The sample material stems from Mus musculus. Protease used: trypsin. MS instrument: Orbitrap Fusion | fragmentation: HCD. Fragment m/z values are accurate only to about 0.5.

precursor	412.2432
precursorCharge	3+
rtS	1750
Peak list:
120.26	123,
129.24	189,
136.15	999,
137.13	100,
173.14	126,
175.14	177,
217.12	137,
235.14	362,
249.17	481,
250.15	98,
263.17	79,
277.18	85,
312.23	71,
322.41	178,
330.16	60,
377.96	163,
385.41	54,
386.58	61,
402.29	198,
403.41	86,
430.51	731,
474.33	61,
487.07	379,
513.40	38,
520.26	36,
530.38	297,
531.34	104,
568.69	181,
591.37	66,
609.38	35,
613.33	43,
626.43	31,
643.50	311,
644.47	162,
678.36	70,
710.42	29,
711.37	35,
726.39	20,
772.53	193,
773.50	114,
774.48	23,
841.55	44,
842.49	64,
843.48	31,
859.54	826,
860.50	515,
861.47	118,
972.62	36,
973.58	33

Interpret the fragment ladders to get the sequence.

In neutral form, the 3+ precursor at m/z 412.2432 has a mass of 1233.708 Da.

From the C-terminus, the y series, with water plus one proton (19.018) as its origin:
y1 175.14: +156.12 = R
y3 402.29: +227.15 = perhaps A + R, or K/Q + V, or L/I + N (order unknown)
y4 530.38: +128.09 = K/Q
y5 643.50: +113.12 = L/I
y6 772.53: +129.03 = E
y7 859.54: +87.01 = S
y8 972.62: +113.08 = L/I
From the last y ion to the intact peptide (MH+): 262.10 = perhaps D + F, or D + M(+15.99), or M + M, or V + Y (order unknown)

Reading, N- to C-terminus: {262.10}LSEL(K/Q){227.15}R (unresolved stretches are given as masses). L = Leu or Ile.

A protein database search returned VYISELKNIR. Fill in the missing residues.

VY weighs 262.132, for the gap of 262.10.
NI weighs 227.127, for the gap of 227.15.
Peptide mass: 1233.708 Da (calculated).

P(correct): 99%
Fragment annotation: 136.15: immonium Y, 175.14: y1, 235.14: a2, 263.17: b2, 322.41: y5++, 377.96: y6-H2O++, 402.29: y3, 430.51: y7++, 474.33: b8++, 487.07: y8++, 513.40: y4-NH3, 530.38: y4, 531.34: y4 isotope, 568.69: y9++, 626.43: y5-NH3, 643.50: y5, 644.47: y5 isotope, 772.53: y6, 773.50: y6 isotope, 841.55: y7-H2O, 842.49: y7-NH3, 843.48: y7-NH3 isotope, 859.54: y7, 860.50: y7 isotope, 972.62: y8